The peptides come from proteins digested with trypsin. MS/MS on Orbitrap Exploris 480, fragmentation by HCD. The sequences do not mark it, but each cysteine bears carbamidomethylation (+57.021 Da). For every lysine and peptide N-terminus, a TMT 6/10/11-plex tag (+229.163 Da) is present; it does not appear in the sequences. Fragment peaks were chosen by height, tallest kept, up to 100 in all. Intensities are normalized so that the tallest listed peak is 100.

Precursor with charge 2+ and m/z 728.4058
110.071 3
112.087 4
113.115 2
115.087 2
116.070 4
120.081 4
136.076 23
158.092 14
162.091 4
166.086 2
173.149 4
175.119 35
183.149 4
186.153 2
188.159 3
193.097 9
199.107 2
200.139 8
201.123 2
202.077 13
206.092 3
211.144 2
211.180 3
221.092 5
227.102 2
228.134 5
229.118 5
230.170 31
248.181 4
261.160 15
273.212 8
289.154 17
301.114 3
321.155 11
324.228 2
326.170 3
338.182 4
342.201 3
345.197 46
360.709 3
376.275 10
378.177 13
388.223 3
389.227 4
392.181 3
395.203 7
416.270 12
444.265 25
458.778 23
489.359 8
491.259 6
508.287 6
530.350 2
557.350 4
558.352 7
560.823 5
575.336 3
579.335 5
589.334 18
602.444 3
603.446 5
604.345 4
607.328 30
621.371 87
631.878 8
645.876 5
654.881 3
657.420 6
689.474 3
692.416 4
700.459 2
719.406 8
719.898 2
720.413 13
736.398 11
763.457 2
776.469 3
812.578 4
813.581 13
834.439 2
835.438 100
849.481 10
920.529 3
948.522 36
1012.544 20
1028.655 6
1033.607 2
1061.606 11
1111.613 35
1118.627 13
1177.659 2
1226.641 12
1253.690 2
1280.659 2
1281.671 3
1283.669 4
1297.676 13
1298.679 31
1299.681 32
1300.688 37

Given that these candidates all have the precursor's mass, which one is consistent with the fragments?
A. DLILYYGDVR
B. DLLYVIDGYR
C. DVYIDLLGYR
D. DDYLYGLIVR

Answer: C (DVYIDLLGYR).

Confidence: 99%
Fragment assignments: y1 = 175.119; y2 = 338.182; y3 = 395.203; y4 = 508.287; y5 = 621.371; y6 = 736.398; y7 = 849.481; y8 = 1012.544; y9 = 1111.613; b1 = 345.197; b2 = 444.265; b3 = 607.328; b4 = 720.413; b5 = 835.438; b6 = 948.522; b7 = 1061.606; b8 = 1118.627; y1-NH3 = 158.092; y2-NH3 = 321.155; y3-NH3 = 378.177; y4-NH3 = 491.259; y5-NH3 = 604.345; a2 = 416.270; a3 = 579.335; a4 = 692.416; a6 = 920.529; a7 = 1033.607; parent-H2O++ = 719.406; parent-NH3++ = 719.898; internal-GY-CO = 193.097; internal-ID-CO = 201.123; internal-GY = 221.092; internal-ID = 229.118; internal-IDL = 342.201; internal-YID = 392.181; imm(R-NH3) = 112.087; imm(Y) = 136.076; intact tag = 230.170